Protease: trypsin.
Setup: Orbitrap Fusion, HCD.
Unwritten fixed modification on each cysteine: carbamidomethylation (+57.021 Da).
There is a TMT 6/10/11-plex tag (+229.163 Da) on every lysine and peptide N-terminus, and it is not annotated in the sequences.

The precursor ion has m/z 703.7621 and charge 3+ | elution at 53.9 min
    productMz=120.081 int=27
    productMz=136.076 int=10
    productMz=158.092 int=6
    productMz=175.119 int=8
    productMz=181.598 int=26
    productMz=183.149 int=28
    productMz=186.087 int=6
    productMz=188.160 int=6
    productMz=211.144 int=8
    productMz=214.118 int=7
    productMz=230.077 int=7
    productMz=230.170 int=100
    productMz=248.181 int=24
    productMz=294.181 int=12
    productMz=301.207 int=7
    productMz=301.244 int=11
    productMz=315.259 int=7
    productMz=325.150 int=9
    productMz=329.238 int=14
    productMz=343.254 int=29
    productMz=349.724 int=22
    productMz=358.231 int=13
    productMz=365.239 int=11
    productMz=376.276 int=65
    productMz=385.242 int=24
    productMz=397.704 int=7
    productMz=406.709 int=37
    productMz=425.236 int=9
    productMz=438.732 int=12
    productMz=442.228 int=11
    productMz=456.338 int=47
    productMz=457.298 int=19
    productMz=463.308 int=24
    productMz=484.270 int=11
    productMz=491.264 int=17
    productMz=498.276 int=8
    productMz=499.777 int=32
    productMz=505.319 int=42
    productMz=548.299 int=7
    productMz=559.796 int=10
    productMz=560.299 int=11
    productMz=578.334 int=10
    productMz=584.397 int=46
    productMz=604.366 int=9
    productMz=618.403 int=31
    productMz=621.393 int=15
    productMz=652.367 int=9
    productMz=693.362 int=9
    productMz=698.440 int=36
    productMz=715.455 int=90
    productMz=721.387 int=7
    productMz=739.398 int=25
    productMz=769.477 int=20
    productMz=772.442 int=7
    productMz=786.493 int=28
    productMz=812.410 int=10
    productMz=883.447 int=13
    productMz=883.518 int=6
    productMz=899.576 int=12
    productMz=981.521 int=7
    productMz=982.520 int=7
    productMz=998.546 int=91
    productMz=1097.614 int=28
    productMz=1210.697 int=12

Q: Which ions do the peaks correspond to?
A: 158.092 = int(NA-CO), 183.149 = int(PL-CO), 186.087 = int(NA), 211.144 = int(PL), 230.077 = int(ND), 230.170 = tag ion, 315.259 = a1+, 343.254 = b1+, 358.231 = y4++, 376.276 = y1+, 442.228 = int(NDVL), 456.338 = b2+, 505.319 = y2+, 584.397 = b3+, 618.403 = y3+, 698.440 = b4+, 715.455 = y4+, 769.477 = b5+, 786.493 = y5+, 883.518 = b6+, 899.576 = y6+, 981.521 = b7-NH3+, 982.520 = b7-NH3+ isotope, 998.546 = b7+, 1097.614 = b8+, 1210.697 = b9+

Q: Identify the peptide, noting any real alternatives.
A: LIQNANDVLIAPLEK
Reliability: 99%

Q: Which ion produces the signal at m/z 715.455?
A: The ion at m/z 715.455 is y4+, corresponding to the last 4 residues (PLEK), charge 1+.